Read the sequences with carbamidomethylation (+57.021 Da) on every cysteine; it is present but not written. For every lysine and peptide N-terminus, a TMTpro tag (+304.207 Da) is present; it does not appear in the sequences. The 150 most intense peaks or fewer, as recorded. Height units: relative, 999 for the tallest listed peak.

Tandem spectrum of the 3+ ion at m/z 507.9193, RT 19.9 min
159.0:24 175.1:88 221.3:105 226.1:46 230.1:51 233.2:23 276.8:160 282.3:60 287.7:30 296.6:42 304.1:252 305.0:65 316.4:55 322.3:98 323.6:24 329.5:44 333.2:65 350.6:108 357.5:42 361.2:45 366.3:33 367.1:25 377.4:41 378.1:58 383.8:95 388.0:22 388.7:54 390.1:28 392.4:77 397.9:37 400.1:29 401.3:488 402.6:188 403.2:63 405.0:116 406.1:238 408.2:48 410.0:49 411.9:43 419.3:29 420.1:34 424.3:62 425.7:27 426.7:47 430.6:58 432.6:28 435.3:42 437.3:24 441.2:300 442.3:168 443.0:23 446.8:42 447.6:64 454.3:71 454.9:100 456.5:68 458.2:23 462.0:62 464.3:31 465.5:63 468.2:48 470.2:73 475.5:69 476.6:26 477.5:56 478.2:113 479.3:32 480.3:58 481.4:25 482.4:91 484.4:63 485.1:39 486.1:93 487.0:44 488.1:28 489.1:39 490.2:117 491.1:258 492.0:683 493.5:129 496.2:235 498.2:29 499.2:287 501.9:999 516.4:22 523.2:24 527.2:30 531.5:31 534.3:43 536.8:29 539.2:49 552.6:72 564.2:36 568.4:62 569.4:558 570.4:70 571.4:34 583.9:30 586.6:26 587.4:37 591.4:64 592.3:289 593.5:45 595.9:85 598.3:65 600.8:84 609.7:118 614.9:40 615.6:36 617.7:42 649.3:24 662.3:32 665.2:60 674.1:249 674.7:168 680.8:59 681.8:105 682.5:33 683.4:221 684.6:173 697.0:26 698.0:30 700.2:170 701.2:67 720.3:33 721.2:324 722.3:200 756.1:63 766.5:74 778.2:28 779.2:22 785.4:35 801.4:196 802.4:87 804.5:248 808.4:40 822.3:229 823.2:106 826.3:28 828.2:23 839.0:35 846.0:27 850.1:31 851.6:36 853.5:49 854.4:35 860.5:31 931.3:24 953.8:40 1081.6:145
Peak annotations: y1 (175.1), y2 (304.1), y3 (441.2), y3^2+ (221.3), y4 (569.4), y5 (700.2), y5^2+ (350.6), y6 (801.4), y6^2+ (401.3), b1 (406.1), b2 (592.3), b3 (721.2), b4 (822.3), b6 (1081.6), b7^2+ (609.7), b8^2+ (674.7), b7-H2O^2+ (600.8), prec-H2O^3+ (501.9), Imm-W (159.0), y4 isotope (570.4), b2 isotope (593.5), y5 isotope (701.2), y6 isotope (802.4), b4 isotope (823.2)
Plausible peptides:
#1 TWETMQHER, almost certain, 99%
Formula: C59[13C]7H101N17[15N]2O20S; Monoisotopic mass: 1520.7367 Da; Bond coverage: 8 of 8; Protein's organism: Mus musculus; Neutral mass: 1520.736 Da; Order not fixed by the main ion series: none

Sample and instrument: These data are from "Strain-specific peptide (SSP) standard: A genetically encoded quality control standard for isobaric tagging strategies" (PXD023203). organism=Mus musculus. Conditions of this sample: material: liver; mixed channels: liver from 8 mouse strains (129S1/SvImJ, A/J, C57BL/6J, CAST/EiJ, NOD/ShiLtJ, NZO/HlLtJ, PWK/PhJ, WSB/EiJ). Enzyme used for proteolysis: trypsin. Spectra were recorded on Orbitrap Eclipse using CID fragmentation. Fragments were measured at unit resolution, so match them within 0.5 m/z.